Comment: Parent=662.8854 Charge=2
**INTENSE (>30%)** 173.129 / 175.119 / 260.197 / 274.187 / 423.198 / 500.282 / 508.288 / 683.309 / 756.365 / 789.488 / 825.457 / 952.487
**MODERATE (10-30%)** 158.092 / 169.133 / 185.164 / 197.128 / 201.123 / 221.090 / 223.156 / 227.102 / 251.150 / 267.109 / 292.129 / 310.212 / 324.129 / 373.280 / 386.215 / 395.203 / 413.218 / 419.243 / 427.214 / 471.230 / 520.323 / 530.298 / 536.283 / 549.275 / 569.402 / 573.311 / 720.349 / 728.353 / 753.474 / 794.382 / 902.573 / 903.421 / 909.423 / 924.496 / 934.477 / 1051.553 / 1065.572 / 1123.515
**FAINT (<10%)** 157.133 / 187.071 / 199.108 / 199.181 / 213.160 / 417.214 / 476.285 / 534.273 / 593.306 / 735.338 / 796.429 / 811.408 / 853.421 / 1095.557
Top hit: VGEHIGYPVIIK
Posterior probability: 99%
Also possible: none in contention
Calculated monoisotopic mass: 1323.7551 Da
Error: +0.9 ppm
Bonds covered: 8 of 11
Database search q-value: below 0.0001
Protein match: Biotin carboxylase (accC, Q5LUP3)
Neutral mass: 1323.756 Da
Residues the ladder does not order: V1-E3, I11-K12
Peak assignments: 260.197 is y2, 373.280 is y3, 569.402 is y5, 789.488 is y7, 902.573 is y8, 520.323 is y9²⁺, 423.198 is b4, 536.283 is b5, 593.306 is b6, 756.365 is b7, 853.421 is b8, 427.214 is b8²⁺, 952.487 is b9, 1065.572 is b10, 934.477 is b9-H2O, 395.203 is a4, 508.288 is a5, 924.496 is a9, 310.212 is internal-PVI, 324.129 is internal-GEH, 417.214 is internal-GYPV

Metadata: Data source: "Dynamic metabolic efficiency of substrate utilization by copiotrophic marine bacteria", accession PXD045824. Species listed for the study: Alteromonas macleodii and Ruegeria pomeroyi DSS-3. Proteolysis: trypsin. Which instrument? Orbitrap Fusion.